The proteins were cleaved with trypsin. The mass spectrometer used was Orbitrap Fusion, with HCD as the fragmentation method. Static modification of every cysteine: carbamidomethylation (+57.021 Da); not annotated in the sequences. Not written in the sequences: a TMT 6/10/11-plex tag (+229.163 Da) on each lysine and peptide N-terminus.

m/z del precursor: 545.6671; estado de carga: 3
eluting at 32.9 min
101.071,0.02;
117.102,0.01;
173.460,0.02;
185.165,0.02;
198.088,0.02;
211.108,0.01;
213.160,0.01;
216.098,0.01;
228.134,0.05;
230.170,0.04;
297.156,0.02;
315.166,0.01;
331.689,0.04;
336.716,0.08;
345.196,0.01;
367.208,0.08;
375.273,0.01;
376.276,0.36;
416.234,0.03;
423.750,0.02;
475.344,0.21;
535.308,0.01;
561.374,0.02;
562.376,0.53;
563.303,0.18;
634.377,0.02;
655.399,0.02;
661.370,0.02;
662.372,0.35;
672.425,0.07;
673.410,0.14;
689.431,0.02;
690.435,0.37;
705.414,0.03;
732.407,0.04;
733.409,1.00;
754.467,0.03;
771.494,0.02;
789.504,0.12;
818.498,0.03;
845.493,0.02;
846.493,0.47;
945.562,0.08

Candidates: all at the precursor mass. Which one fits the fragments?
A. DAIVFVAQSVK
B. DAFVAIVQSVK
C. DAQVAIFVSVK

(B)

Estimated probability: 99%
Fragment ions: 376.276 is y(1); 475.344 is y(2); 562.376 is y(3); 690.435 is y(4); 789.504 is y(5); 345.196 is b(1); 416.234 is b(2); 563.303 is b(3); 662.372 is b(4); 733.409 is b(5); 846.493 is b(6); 945.562 is b(7); 672.425 is y(4)-H2O; 673.410 is y(4)-NH3; 336.716 is y(4)-H2O 2+; 771.494 is y(5)-H2O; 535.308 is a(3); 634.377 is a(4); 705.414 is a(5); 818.498 is a(6); 185.165 is int IV-CO; 198.088 is int QS-H2O; 213.160 is int IV; 216.098 is int QS; 228.134 is int VQ; 297.156 is int VQS-H2O; 315.166 is int VQS; 101.071 is imm Q; 230.170 is cleaved tag